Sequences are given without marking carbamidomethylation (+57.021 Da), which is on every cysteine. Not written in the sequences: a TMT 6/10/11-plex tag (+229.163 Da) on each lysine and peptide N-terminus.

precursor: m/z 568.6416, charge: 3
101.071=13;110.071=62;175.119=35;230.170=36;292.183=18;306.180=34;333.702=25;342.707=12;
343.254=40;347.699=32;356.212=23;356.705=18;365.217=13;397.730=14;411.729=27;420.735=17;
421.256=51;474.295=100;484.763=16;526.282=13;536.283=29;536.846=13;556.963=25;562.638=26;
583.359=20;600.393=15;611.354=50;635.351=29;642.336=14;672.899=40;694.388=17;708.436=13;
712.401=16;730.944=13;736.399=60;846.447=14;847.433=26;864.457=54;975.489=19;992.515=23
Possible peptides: {"LMHTQQTVDFVR": 0.99}
Modifications: only the fixed ones | Molecular formula: C72[13C]4H123N20[15N]O21S | Precursor error: +0.1 ppm | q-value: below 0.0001 | Order not fixed by the main ion series: F10-V11
Interpreted peaks:
101.071=13 immonium Q;110.071=62 immonium H;175.119=35 y1;230.170=36 intact tag;292.183=18 unassigned;306.180=34 b3++;333.702=25 unassigned;342.707=12 unassigned;
343.254=40 b1;347.699=32 b4-H2O++;356.212=23 unassigned;356.705=18 b4++;365.217=13 unassigned;397.730=14 unassigned;411.729=27 b5-H2O++;420.735=17 b5++;
421.256=51 y3;474.295=100 b2;484.763=16 b6++;526.282=13 b7-H2O++;536.283=29 y4;536.846=13 unassigned;556.963=25 unassigned;562.638=26 prec-H2O+++;
583.359=20 a3;600.393=15 unassigned;611.354=50 b3;635.351=29 y5;642.336=14 b9++;672.899=40 unassigned;694.388=17 b4-H2O;708.436=13 unassigned;
712.401=16 b4;730.944=13 unassigned;736.399=60 y6;846.447=14 y7-H2O;847.433=26 y7-NH3;864.457=54 y7;975.489=19 y8-NH3;992.515=23 y8

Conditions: organism=Felis catus. The sample was digested using trypsin. Mass spectrometer used: Orbitrap Fusion Lumos.